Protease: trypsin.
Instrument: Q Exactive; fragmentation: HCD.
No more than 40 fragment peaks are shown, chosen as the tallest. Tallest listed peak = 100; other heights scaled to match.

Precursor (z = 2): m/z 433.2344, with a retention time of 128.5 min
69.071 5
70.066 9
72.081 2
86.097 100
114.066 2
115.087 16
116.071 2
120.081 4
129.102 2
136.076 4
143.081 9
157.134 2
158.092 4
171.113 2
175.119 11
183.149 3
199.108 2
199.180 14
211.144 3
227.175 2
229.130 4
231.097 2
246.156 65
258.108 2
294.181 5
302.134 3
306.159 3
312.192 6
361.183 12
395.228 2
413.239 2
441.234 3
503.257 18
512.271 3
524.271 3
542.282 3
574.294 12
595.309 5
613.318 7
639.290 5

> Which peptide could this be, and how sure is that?
* LLGFEMR - high

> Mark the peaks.
immonium L/I	86.10
immonium F	120.08
y1-NH3	158.09
y1	175.12
a2	199.18
b2	227.18
y2	306.16
y5	639.29

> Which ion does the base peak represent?
The peak at m/z 86.097 is immonium L/I: the immonium ion of leucine or isoleucine.

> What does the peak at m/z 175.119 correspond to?
The signal at m/z 175.119 corresponds to y1, namely the last residue (R), charge 1+.

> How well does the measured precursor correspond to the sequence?
A theoretical m/z of 433.2337 puts the error at +1.7 ppm.